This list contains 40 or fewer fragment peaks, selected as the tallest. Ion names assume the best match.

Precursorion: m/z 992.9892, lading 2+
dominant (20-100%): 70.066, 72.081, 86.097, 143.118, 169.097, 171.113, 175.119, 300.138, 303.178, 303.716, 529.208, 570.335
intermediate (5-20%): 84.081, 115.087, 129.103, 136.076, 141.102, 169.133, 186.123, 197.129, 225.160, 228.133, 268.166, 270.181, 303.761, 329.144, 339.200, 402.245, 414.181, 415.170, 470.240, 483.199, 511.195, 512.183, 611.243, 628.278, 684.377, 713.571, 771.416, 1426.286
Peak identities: y1+ +R at 175.12, y2+ +Q at 303.18, y3+ +V at 402.25, y5+ +PA at 570.34, y6+ +N at 684.38, y7+ +S at 771.42, b2+ +VA at 171.11, b3+ +V at 270.18, a2+ at 143.12, PA-CO internal at 141.10, PA internal at 169.10, VP-CO internal at 169.13, VP internal at 197.13, VQ internal at 228.13, AVP internal at 268.17, PAM internal at 300.14, NDV internal at 329.14, AVPA internal at 339.20, PAMN internal at 414.18, PAMND internal at 529.21, PAMNDV internal at 628.28, P immonium at 70.07, V immonium at 72.08
Candidate: VAVPAMNDVMWSNPAVQR (confidence 90%)
PTMs: none
Elemental formula: C86H137N25O25S2
Explained intensity: 80%
Bonds covered: 8 of 17
Protein match: Coenzyme A biosynthesis bifunctional protein CoaBC (coaBC, A0A3F3GZL4)
Position in protein: 121-138
Organism: Fructobacillus tropaeoli
Order not fixed by the main ion series: V1-A2, P4-W11, P14-A15

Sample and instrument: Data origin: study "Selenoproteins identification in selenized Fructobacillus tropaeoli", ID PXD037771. Derived from Fructobacillus tropaeoli. Experimental condition: strain: CRL 2034; material: cell-free extract; medium: MRSf; time: 24 h growth; extract: size-exclusion chromatography selenium peak fraction, trypsin digest. The sample was digested using trypsin. Precursors were fragmented using HCD; instrument: Q Exactive HF.